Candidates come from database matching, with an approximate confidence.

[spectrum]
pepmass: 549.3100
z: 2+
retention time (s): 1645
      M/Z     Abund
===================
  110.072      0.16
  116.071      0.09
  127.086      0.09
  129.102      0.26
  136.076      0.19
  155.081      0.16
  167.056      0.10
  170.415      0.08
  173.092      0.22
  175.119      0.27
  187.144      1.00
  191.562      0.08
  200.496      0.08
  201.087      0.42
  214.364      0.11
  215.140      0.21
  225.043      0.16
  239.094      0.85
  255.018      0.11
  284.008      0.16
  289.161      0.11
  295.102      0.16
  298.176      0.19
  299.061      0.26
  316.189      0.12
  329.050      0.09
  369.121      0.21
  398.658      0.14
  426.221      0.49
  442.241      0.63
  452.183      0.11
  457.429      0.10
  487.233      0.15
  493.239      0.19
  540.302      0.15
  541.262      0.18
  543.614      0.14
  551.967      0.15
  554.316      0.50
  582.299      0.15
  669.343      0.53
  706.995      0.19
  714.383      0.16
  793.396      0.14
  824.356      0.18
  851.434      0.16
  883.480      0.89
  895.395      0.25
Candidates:
1. TLTIDKHNR	0.99
Elemental formula: C46H80N16O15
Calculated monoisotopic mass: 1096.5989 Da
Error: +6.0 ppm
Intensity explained: 45%
Protein's organism: Homo sapiens
Marked peaks: 110.072 is Imm-H; 175.119 is y(1); 187.144 is a(2); 215.140 is b(2); 289.161 is y(2); 298.176 is b(3)-18; 316.189 is b(3); 426.221 is y(3); 442.241 is y(7)^2; 540.302 is p-18^2; 554.316 is y(4); 669.343 is y(5); 883.480 is y(7)

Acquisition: The sample was sourced from Homo sapiens. Method used for fragmentation: HCD.